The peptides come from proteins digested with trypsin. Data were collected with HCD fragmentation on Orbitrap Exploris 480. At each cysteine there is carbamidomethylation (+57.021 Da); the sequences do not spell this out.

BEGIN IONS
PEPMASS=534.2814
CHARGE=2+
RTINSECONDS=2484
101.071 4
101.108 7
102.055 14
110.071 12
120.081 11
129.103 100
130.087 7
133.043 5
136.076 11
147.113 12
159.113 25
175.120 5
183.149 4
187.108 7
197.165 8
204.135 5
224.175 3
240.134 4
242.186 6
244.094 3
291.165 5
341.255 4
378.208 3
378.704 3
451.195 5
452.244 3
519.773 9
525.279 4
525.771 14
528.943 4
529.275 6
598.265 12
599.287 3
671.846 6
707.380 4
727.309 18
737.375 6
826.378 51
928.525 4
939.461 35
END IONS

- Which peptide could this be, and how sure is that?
  KLVEFCSGK (99%)

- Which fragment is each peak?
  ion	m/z
a1	101.108
immonium E	102.055
immonium F	120.081
y1-H2O	129.103
y1-NH3	130.087
immonium C(cam)	133.043
y1	147.113
y2-NH3	187.108
y2	204.135
b2-H2O	224.175
b2	242.186
y3	291.165
b3	341.255
y4	451.195
p-H2O(2+)	525.279
p-NH3(2+)	525.771
y5	598.265
y6	727.309
y7	826.378
y8	939.461

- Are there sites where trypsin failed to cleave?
  Number missed: 1, directly after K1.